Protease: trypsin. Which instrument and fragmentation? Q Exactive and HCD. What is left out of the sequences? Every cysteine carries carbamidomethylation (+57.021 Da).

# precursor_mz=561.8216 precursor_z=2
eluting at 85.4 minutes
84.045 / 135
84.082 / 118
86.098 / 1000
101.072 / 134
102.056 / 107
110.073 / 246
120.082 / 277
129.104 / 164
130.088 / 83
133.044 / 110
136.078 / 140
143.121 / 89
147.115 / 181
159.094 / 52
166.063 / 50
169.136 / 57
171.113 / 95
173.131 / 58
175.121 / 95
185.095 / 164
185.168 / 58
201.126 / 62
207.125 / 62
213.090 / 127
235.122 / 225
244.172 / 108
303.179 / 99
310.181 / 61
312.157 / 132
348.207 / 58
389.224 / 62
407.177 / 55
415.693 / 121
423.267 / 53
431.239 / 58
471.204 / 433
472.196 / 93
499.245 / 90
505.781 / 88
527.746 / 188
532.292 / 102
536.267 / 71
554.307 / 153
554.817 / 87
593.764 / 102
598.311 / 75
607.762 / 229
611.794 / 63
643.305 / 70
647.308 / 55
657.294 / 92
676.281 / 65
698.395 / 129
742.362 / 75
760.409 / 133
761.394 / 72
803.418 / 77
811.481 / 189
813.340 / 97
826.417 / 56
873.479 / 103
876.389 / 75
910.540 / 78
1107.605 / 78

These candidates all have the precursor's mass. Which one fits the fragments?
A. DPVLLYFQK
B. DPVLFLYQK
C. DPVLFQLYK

C: DPVLFQLYK.

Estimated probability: 99%
Peak identities: 84.045: imm(Q-NH3); 84.082: imm(K-NH3); 86.098: imm(L/I); 101.072: imm(Q); 120.082: imm(F); 129.104: y1-H2O; 130.088: y1-NH3; 136.078: imm(Y); 147.115: y1; 185.095: a2; 213.090: b2; 310.181: y2; 312.157: b3; 389.224: LFQ internal; 423.267: y3; 554.307: b5-H2O; 698.395: y5; 811.481: y6; 910.540: y7